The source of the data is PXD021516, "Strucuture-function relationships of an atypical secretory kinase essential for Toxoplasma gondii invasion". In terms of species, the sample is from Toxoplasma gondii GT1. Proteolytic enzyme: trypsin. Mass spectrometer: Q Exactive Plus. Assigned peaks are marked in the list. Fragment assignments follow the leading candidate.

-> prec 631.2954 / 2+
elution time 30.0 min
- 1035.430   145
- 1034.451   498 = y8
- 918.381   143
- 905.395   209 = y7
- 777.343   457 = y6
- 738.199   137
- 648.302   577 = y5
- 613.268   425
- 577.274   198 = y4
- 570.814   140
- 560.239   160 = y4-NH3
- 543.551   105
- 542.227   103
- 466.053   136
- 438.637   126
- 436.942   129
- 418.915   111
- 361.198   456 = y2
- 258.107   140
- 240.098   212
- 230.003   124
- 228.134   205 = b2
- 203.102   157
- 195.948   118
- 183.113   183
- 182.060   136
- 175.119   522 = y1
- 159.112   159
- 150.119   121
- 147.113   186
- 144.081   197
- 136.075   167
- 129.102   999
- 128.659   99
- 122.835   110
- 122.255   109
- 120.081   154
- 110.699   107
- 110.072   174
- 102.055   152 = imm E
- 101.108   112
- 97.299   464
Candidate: LNEQEASEWR
Confidence: 99%
Other candidates: none
Modifications: none
Elemental formula: C53H80N16O20
Intensity explained: 37%
Order taken from the database: L1-N2, S7-E8